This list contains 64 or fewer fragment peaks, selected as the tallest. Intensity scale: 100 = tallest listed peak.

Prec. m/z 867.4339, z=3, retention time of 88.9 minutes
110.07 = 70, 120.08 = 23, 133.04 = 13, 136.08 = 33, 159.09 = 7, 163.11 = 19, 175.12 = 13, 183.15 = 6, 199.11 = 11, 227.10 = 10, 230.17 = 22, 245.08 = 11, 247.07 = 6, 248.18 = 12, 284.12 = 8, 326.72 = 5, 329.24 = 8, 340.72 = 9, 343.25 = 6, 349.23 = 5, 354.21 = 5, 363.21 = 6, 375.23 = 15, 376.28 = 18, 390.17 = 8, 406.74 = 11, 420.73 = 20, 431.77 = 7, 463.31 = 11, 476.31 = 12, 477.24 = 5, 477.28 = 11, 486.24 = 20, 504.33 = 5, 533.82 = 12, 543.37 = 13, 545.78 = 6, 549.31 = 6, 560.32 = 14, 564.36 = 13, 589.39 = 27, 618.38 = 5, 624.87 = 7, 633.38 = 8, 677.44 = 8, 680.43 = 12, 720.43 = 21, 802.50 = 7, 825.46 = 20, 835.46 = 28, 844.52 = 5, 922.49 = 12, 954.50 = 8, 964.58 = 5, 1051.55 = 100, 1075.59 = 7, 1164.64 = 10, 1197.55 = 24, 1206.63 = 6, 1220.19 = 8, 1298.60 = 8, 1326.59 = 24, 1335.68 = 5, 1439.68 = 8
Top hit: (+229.16)-LGSHTMDFFEMC(+57.02)ASLITALAR
Match confidence: good, 90%
Elemental formula: C111[13C]4H183N28[15N]O33S3
Monoisotopic mass: 2599.2800 Da
Error: -0.0 ppm
Cleavages seen: 8 of 20
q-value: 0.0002
Protein match: 5'-AMP-activated protein kinase catalytic subunit alpha-2 (Prkaa2, Q8BRK8)
Residues: 532-552
Protein's organism: Mus musculus
Precursor neutral mass: 2599.280 Da
What each peak is: 175.12 y1, 844.52 y8, 1075.59 y10, 1206.63 y11, 1335.68 y12, 343.25 b1, 363.21 b5²⁺, 486.24 b7²⁺, 354.21 b5-H2O²⁺, 477.24 b7-H2O²⁺, 110.07 imm. H, 120.08 imm. F, 133.04 imm. C(cam), 230.17 intact tag

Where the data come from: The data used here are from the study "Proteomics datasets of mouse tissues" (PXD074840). The sample was taken from Mus musculus. Sample details: strain: C57BL/6N; sex: male and female mixed in TMT set. The proteins had been digested by trypsin. Which instrument and fragmentation? Orbitrap Exploris 240 and HCD.